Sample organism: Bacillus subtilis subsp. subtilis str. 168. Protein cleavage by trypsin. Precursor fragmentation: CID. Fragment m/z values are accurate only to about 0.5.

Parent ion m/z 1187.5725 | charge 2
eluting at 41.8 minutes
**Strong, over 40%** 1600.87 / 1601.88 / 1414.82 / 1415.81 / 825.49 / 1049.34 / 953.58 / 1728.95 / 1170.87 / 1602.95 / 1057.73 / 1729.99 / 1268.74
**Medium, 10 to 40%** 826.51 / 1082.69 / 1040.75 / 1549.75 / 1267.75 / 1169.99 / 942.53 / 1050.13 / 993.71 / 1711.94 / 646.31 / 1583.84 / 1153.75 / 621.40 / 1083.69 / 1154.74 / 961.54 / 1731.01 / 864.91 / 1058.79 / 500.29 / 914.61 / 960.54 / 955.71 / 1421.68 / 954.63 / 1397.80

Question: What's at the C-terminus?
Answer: Residue: arginine (R).

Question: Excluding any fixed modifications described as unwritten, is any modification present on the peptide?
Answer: No.

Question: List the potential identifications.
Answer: MEQGTVKWFNAEKGFGFIER
ID confidence: 99%
Alternative assignments: n/a

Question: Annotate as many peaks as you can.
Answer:
* 621.40 = y5
* 646.31 = b6
* 825.49 = y7
* 826.51 = y7 isotope
* 864.91 = y14++
* 914.61 = y15++
* 942.53 = b8-H2O
* 953.58 = y8
* 954.63 = y8 isotope
* 960.54 = b8
* 993.71 = y17++
* 1057.73 = y18++
* 1082.69 = y9
* 1083.69 = y9 isotope
* 1153.75 = y10
* 1267.75 = y11
* 1397.80 = y12-NH3
* 1414.82 = y12
* 1415.81 = y12 isotope
* 1421.68 = b12
* 1549.75 = b13
* 1583.84 = y13-NH3
* 1600.87 = y13
* 1601.88 = y13 isotope
* 1711.94 = y14-NH3
* 1728.95 = y14
* 1729.99 = y14 isotope